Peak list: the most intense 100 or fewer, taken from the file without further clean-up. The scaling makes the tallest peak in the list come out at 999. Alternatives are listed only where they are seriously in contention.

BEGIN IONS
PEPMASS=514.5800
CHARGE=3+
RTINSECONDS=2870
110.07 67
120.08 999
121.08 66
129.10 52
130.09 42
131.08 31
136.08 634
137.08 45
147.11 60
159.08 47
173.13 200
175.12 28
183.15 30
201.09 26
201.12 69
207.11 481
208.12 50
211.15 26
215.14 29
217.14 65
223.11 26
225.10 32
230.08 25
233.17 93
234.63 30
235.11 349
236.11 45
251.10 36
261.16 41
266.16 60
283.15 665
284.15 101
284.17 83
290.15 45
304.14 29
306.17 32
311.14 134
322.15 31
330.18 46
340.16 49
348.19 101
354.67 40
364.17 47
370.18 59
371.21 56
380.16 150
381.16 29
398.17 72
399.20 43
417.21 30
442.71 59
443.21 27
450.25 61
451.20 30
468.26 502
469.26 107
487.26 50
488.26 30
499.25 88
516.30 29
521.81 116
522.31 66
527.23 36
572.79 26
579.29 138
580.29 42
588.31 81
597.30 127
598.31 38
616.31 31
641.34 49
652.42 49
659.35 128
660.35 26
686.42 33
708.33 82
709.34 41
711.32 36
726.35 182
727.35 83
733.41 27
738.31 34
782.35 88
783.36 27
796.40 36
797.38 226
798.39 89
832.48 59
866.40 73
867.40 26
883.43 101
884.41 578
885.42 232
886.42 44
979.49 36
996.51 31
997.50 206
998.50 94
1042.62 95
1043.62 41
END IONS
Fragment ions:
Imm-H: 110.07
Imm-F: 120.08
Imm-F M+1: 121.08
y(1)-H2O: 129.10
y(1)-NH3: 130.09
internal-SA-CO: 131.08
Imm-Y: 136.08
Imm-Y M+1: 137.08
y(1): 147.11
internal-SA: 159.08
internal-LS-CO: 173.13
internal-AQ[Deamidated]: 201.09
internal-LS: 201.12
internal-SF-CO: 207.11
internal-SF-CO M+1: 208.12
internal-YS-CO: 223.11
internal-SH: 225.10
internal-FL-CO: 233.17
y(4)++: 234.63
internal-SF: 235.11
internal-SF M+1: 236.11
internal-YS: 251.10
internal-FL: 261.16
y(2)-H2O: 266.16
a(2): 283.15
a(2) M+1: 284.15
y(2): 284.17
y(5)-H2O++: 290.15
internal-PSH-H2O: 304.14
b(2): 311.14
internal-PSH: 322.15
internal-SFL-H2O: 330.18
internal-SFL: 348.19
y(6)-H2O++: 354.67
a(3): 370.18
y(3): 371.21
b(3)-H2O: 380.16
b(3): 398.17
y(8)++: 442.71
y(8)++ M+1: 443.21
y(4)-H2O: 450.25
internal-EPSH: 451.20
y(4): 468.26
y(4) M+1: 469.26
y(9)++: 499.25
b(4)-H2O: 527.23
y(10)++: 572.79
y(5)-H2O: 579.29
y(5)-H2O M+1: 580.29
y(5): 597.30
y(5) M+1: 598.31
y(11)++: 616.31
y(6)-H2O: 708.33
y(6)-H2O M+1: 709.34
y(6): 726.35
y(6) M+1: 727.35
y(7): 797.38
y(7) M+1: 798.39
y(8)-H2O: 866.40
y(8)-H2O M+1: 867.40
y(8): 884.41
y(8) M+1: 885.42
y(8) M+2: 886.42
y(9)-H2O: 979.49
y(9): 997.50
y(9) M+1: 998.50
Interpretation: FYSFLSAQ[Deamidated]EPSHK - strong, 90%
Molecular formula: C72H100N16O22
Precursor error: -1.1 ppm
Bonds covered: 11 of 12
Source protein: Protein phosphatase 1E (PPM1E, Q8WY54)
Protein positions: 687-699
Organism: Homo sapiens

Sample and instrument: The sample was prepared from Homo sapiens. The peptides result from digestion with trypsin. Peptides were fragmented with HCD.